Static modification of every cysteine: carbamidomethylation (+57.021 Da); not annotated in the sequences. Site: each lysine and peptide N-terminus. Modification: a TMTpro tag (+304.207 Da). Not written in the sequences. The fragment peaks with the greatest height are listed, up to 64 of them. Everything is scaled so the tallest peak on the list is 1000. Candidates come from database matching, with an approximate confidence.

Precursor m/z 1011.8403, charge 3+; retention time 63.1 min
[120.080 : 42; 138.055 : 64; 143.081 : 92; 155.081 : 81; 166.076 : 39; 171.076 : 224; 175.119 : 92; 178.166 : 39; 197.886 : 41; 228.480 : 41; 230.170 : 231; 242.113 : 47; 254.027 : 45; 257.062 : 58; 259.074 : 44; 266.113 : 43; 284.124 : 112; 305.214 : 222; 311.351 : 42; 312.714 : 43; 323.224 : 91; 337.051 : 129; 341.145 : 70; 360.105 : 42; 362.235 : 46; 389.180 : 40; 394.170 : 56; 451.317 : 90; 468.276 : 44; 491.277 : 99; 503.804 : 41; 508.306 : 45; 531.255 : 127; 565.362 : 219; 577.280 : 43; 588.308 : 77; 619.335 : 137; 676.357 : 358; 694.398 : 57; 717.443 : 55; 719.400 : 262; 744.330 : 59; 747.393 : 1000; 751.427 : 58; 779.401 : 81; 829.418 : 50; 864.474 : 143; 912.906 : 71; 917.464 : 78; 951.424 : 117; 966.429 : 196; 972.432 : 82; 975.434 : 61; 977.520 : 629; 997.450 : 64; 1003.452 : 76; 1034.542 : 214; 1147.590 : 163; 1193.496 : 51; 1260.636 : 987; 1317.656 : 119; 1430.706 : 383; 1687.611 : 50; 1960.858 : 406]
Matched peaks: Imm-F = 120.080 | internal-P[Oxidation]G-CO = 143.081 | internal-GP = 155.081 | internal-P[Oxidation]G = 171.076 | internal-GAP[Oxidation] = 242.113 | internal-P[Oxidation]GP[Oxidation] = 284.124 | tag ion = 305.214 | internal-GP[Oxidation]P[Oxidation]G = 341.145 | b1 = 362.235 | internal-PSGF = 389.180 | y1 = 451.317 | b2 = 491.277 | y3 = 565.362 | b3 = 619.335 | b4 = 676.357 | y4 = 694.398 | a5 = 719.400 | b5 = 747.393 | y5 = 751.427 | y6 = 864.474 | b7 = 917.464 | y7 = 977.520 | y8 = 1034.542 | y9 = 1147.590 | y10 = 1260.636 | y11 = 1317.656 | y12 = 1430.706
Best candidate: GEQGAP[Oxidation]GPSGFQGLP[Oxidation]GP[Oxidation]P[Oxidation]GP[Oxidation]P[Oxidation]GEGGK
How sure: likely
Close rivals: none in contention
Precursor neutral mass: 3032.499 Da

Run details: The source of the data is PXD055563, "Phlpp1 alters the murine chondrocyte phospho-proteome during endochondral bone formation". The sample under study is from Mus musculus. Recorded for this sample: material: chondrocytes; extract: total protein (unenriched); fraction: 09. The proteins had been digested by trypsin. The peptides were measured on Orbitrap Fusion Lumos.